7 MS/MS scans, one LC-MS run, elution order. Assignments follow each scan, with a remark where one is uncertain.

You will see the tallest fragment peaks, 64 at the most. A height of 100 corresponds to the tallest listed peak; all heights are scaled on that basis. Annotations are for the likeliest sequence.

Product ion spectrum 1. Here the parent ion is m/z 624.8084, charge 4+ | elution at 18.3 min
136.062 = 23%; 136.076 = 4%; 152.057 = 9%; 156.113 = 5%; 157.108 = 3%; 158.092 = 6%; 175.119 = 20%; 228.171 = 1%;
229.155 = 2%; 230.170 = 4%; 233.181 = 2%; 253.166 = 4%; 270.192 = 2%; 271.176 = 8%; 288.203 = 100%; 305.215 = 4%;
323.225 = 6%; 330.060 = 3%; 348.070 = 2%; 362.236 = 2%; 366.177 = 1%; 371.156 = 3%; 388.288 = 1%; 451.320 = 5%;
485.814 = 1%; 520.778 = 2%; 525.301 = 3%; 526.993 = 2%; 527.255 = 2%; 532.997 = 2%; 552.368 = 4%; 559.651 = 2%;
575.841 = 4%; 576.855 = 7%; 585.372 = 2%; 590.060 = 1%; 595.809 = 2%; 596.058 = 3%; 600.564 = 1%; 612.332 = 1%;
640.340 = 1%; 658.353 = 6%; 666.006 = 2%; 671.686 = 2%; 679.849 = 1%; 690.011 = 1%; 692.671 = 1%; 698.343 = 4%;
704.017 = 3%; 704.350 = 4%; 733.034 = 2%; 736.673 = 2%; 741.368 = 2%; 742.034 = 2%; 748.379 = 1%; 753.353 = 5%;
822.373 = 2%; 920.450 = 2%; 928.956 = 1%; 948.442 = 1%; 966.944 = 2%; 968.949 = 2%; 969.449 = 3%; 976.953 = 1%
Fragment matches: y1 (175.12), y2 (288.20), y6 (658.35), y9(2+) (520.78), b1 (362.24), b2 (525.30), b3 (612.33), b16(3+) (736.67), y1-H2O (157.11), y1-NH3 (158.09), y2-H2O (270.19), y2-NH3 (271.18), y6-H2O (640.34), y16-H2O(2+) (976.95), PTGD internal (371.16), Imm-Y (136.08), cleaved tag (305.22)
Suggested sequence: (+304.21)-GYSSNYRRS(+79.97)PERPTGDLR picked at isotope +1, 60%; else (+304.21)-GYSS(+79.97)NYRRSPERPTGDLR picked at isotope +1, 20%; else (+304.21)-GYSSNY(+79.97)RRSPERPTGDLR picked at isotope +1, 5%
These differ only in where the modification sits.

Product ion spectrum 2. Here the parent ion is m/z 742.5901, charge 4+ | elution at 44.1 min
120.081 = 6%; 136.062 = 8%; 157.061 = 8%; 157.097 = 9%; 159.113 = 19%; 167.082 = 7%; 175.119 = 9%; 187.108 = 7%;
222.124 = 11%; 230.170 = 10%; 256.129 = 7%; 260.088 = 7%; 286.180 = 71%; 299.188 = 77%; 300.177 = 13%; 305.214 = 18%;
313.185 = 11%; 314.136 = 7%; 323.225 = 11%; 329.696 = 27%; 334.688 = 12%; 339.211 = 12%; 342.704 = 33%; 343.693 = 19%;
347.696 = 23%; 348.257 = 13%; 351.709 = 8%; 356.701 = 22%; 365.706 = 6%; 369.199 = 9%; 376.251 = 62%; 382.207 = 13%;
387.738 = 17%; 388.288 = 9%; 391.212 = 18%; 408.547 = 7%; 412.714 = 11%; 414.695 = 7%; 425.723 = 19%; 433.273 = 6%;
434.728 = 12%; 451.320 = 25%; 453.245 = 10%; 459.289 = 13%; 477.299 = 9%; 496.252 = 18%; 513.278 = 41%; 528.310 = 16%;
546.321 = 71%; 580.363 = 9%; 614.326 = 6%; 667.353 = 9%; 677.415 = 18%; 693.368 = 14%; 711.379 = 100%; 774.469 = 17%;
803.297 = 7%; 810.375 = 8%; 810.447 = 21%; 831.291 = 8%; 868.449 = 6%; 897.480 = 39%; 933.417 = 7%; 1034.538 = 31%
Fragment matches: y1 (175.12), y5 (513.28), y6 (614.33), y7 (711.38), y8 (810.45), y9 (897.48), y10 (1034.54), b1 (376.25), b2 (477.30), y5-NH3 (496.25), y7-H2O (693.37), b2-H2O (459.29), b3-H3PO4 (546.32), b5-H2O (810.38), a1 (348.26), TPG internal (256.13), SGD internal (260.09), Imm-F (120.08), cleaved tag (305.21)
Suggested sequence: (+304.21)-ATS(+79.97)PSSSVSGDFDDGHHSVPTPGPSR picked at isotope +2, 90%

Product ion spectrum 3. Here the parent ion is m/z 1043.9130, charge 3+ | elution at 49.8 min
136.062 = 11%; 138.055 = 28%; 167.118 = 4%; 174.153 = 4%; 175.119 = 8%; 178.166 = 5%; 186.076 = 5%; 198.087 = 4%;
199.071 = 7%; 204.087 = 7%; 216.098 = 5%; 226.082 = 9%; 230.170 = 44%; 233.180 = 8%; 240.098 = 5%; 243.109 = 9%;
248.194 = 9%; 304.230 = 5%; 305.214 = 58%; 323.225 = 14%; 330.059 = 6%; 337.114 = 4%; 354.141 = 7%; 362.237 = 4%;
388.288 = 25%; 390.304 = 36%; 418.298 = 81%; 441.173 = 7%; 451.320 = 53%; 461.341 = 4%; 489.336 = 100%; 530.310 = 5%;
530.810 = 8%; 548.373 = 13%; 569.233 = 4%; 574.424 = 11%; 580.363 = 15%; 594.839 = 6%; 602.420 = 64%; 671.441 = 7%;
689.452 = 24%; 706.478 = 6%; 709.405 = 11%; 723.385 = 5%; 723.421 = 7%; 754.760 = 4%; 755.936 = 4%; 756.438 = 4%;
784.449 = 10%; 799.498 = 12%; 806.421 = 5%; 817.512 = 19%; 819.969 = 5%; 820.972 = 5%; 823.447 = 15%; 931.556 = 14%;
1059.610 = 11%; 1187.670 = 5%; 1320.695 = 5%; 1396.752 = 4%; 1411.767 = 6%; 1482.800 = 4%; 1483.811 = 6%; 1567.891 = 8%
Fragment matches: y1 (451.32), y2 (580.36), y3 (709.41), y4 (823.45), y8(2+) (755.94), y9 (1567.89), y9(2+) (784.45), y10(2+) (819.97), b1 (418.30), b2 (489.34), b3 (602.42), b4 (689.45), b5 (817.51), b6 (931.56), b7 (1059.61), b8 (1187.67), y4-NH3 (806.42), b4-H2O (671.44), b5-H2O (799.50), a1 (390.30), a2 (461.34), a3 (574.42), SQ-H2O internal (198.09), SQ internal (216.10), QN internal (243.11), cleaved tag (305.21), y8(2+) 13C (756.44)
Suggested sequence: (+304.21)-LALSQNQQSSGAAGPTGK(+304.21)NEEK(+304.21) picked at isotope +2, 99%

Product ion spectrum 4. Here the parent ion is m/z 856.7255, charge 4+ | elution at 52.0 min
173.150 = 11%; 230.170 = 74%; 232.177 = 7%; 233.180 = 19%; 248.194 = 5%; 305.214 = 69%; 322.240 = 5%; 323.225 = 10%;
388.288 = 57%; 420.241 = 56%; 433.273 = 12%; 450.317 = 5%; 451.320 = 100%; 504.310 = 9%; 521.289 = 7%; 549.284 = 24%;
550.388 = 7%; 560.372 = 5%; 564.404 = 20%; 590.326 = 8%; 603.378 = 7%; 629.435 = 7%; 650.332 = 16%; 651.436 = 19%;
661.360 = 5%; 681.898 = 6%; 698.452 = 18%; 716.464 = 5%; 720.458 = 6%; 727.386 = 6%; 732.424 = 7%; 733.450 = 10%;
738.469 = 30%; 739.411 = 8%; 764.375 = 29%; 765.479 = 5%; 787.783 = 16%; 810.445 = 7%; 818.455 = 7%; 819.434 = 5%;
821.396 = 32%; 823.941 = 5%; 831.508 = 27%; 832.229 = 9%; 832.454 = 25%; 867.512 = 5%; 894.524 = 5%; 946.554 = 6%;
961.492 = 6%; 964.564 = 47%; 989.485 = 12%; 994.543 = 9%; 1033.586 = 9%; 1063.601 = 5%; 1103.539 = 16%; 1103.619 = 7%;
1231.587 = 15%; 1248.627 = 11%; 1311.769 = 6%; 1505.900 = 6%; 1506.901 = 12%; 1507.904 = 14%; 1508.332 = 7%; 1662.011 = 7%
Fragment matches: y1 (451.32), y2 (564.40), y3 (651.44), y4 (738.47), y5 (867.51), y6 (964.56), b1 (420.24), b2 (549.28), b3 (650.33), b4 (764.38), b5 (821.40), b7 (989.49), b8 (1103.54), b9 (1231.59), b10(2+) (832.45), y4-H2O (720.46), y6-H2O (946.55), y7-H3PO4 (1033.59), y8-H3PO4(2+) (733.45), y10-H3PO4 (1662.01), y10-H3PO4(2+) (831.51), b10-NH3(2+) (823.94), a2 (521.29), a7 (961.49), K(+304.21)PV internal (629.44), cleaved tag (305.21)
Suggested sequence: (+304.21)-DETNGPANQK(+304.21)PVK(+304.21)S(+79.97)PESSIK(+304.21) picked at isotope +1, 99%

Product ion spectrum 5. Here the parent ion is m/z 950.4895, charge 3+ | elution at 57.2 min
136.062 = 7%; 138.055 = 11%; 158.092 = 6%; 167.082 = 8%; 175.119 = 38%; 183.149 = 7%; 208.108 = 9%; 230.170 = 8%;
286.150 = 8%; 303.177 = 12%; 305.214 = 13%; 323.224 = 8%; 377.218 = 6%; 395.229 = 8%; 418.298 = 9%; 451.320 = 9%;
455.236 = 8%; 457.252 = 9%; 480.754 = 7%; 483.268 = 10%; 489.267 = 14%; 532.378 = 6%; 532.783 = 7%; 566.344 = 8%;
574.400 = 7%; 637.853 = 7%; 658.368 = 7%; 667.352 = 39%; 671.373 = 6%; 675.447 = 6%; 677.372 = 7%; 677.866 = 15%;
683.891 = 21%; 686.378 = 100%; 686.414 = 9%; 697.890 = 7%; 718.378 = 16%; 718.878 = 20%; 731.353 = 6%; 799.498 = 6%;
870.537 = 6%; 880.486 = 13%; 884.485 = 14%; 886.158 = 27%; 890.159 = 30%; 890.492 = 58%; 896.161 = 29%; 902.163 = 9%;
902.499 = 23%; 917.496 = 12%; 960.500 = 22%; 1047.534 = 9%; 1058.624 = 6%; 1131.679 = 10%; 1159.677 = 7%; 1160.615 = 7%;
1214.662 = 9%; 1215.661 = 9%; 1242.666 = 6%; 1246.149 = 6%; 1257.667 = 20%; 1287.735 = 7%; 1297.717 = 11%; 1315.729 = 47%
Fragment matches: y1 (175.12), y2 (303.18), y6 (731.35), y13(2+) (718.38), b1 (418.30), b2 (574.40), b7 (1058.62), b8 (1159.68), y1-NH3 (158.09), y2-NH3 (286.15), y4-CH4SO (483.27), y6-CH4SO (667.35), y13-CH4SO(2+) (686.38), b3-NH3 (686.41), b4-NH3 (799.50), b5-NH3 (870.54), b10-H3PO4 (1315.73), b10-H3PO4(2+) (658.37), a3 (675.45), a8 (1131.68), parent-H3PO4(3+) (917.50), PPLS internal (395.23), cleaved tag (305.21), y13(2+) 13C (718.88)
Suggested sequence: (+304.21)-LRELAGNTSS(+79.97)PPLSPGRPSPM(+15.99)QR picked at isotope +1, 85%

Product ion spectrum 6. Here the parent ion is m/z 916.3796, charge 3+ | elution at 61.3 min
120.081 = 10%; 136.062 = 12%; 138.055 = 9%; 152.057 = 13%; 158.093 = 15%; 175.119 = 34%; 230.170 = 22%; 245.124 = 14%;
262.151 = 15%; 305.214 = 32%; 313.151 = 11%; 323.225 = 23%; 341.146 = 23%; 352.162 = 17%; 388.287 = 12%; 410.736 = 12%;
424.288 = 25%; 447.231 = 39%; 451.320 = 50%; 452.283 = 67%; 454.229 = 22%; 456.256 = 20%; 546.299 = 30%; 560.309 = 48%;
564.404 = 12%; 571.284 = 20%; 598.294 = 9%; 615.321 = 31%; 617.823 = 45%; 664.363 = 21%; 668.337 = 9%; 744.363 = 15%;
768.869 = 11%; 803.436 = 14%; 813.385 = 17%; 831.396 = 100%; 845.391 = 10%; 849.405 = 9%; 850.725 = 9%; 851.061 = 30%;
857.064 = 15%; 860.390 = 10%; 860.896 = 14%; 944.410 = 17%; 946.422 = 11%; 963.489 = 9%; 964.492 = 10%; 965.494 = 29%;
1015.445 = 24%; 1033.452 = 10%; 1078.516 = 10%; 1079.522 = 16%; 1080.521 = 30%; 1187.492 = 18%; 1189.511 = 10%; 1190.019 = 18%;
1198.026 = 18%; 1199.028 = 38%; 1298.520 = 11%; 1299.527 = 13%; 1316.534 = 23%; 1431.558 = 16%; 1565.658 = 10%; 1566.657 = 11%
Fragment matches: y1 (175.12), y2 (262.15), y4 (447.23), y5 (546.30), b1 (452.28), b3 (664.36), b4(2+) (410.74), b7(2+) (560.31), b8(2+) (617.82), y1-NH3 (158.09), y2-NH3 (245.12), y6-H3PO4 (615.32), y7-H3PO4 (744.36), y8-H3PO4 (831.40), y9-H3PO4 (946.42), b4-NH3 (803.44), b13-H3PO4(2+) (860.39), a1 (424.29), DRLA internal (456.26), PDRLAD internal (668.34), Imm-F (120.08), cleaved tag (305.21), b13-H3PO4(2+) 13C (860.90)
Suggested sequence: (+304.21)-FPDRLADDEGDS(+79.97)DSES(+79.97)VGQSR picked at isotope +1, 95%

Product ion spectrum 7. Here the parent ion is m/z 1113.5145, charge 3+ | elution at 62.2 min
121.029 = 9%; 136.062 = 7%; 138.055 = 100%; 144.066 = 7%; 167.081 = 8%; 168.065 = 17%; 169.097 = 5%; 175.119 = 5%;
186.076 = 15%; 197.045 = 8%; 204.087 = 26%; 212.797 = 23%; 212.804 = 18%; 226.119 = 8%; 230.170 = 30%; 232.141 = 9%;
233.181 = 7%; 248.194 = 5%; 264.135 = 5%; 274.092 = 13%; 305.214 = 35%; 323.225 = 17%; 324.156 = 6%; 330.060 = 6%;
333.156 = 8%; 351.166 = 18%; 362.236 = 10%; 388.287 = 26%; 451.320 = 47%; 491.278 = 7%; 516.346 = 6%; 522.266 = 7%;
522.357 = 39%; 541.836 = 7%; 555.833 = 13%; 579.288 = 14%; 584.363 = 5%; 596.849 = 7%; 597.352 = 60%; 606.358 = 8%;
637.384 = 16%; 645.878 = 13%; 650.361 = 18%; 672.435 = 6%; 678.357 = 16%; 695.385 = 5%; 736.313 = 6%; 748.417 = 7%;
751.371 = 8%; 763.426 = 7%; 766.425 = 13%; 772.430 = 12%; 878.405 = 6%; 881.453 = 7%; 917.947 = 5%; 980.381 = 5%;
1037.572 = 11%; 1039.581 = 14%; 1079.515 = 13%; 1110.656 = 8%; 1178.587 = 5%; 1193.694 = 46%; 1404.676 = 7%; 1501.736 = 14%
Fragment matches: y1 (451.32), y2 (522.36), y3 (637.38), y4 (766.43), y5 (881.45), b1 (362.24), b2 (522.27), b3 (579.29), b4 (678.36), b5 (1110.66), b5(2+) (555.83), y4-H2O (748.42), y7-H3PO4 (1079.52), y8-H3PO4 (1178.59), y10-H3PO4 (1404.68), y11-H3PO4 (1501.74), y11-H3PO4(2+) (751.37), b6-H3PO4 (1193.69), b6-H3PO4(2+) (597.35), b7-H3PO4(2+) (645.88), a4 (650.36), PPE internal (324.16), cleaved tag (305.21)
Suggested sequence: (+304.21)-GC(+57.02)GVK(+304.21)T(+79.97)PPSS(+79.97)PPEVS(+79.97)EDEDAK(+304.21), 85%; else (+304.21)-GC(+57.02)GVK(+304.21)T(+79.97)PPS(+79.97)SPPEVS(+79.97)EDEDAK(+304.21), 10%
These differ only in where the modification sits.

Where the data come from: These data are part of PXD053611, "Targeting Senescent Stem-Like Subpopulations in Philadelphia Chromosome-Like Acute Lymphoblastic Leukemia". The sample analysed here came from Mus musculus. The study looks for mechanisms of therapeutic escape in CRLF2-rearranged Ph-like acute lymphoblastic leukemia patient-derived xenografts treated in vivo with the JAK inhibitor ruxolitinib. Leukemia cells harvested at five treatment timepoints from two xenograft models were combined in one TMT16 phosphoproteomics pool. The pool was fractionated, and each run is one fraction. Sample details: run type: fraction series; material: leukemia cells from xenograft; health: CRLF2-rearranged Ph-like B-cell acute lymphoblastic leukemia; treatment: ruxolitinib in vivo; extract: TiO2 phosphopeptide enrichment; mixed channels: ruxolitinib 0, 3, 7, 28, 56 days in two xenograft models; fraction: 2. The enzyme used for digestion was trypsin. Spectra were acquired by HCD fragmentation; the instrument was Q Exactive HF.